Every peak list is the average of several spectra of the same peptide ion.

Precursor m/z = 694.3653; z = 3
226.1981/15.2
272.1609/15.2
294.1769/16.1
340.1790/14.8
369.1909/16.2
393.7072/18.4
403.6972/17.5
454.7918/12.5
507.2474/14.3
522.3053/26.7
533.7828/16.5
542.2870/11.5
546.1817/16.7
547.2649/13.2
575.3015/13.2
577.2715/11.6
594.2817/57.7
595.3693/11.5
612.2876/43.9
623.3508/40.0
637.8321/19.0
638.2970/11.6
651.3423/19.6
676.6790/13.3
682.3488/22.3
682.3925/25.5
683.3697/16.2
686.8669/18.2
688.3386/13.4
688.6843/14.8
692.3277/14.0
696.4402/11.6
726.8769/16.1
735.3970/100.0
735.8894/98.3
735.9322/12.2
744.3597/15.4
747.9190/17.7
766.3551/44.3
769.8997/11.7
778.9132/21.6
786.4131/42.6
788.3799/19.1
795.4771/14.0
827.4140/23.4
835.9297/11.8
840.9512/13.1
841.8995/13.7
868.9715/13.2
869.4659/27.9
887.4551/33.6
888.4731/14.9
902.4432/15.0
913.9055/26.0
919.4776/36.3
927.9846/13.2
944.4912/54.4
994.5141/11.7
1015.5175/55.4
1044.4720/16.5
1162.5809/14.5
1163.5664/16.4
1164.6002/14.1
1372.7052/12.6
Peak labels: 272.1609: y2, 340.1790: b3, 393.7072: y6 2+, 507.2474: b5-H2O, 522.3053: y4, 594.2817: b6-H2O, 612.2876: b6, 623.3508: y5, 651.3423: y18 3+, 686.8669: y12 2+, 688.3386: p-H2O 3+, 688.6843: p-NH3 3+, 692.3277: b7-NH3, 726.8769: y13-NH3 2+, 735.3970: y13 2+, 735.8894: y13 2+ isotope, 769.8997: y14-H2O 2+, 778.9132: y14 2+, 786.4131: y6, 788.3799: b8-H2O, 827.4140: y15-NH3 2+, 835.9297: y15 2+, 869.4659: y7-H2O, 887.4551: y7, 888.4731: y7 isotope, 902.4432: b9-NH3, 919.4776: b9, 927.9846: y17 2+, 944.4912: y8, 1015.5175: y9, 1162.5809: y10, 1163.5664: y10 isotope, 1372.7052: y12
Peptide matches:
1. EPLANSPPLFAGTYTLHPR [high]
Modifications: none | Elemental formula: C96H145N25O27 | Theoretical neutral mass: 2080.0742 Da | Explained intensity: 65% | Backbone bonds with an ion: 15 of 18 | Order not shown by the fragments: P8-L9, L16-H17, P18-R19

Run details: The sample analysed here came from Zea mays. Dissociation method: CID.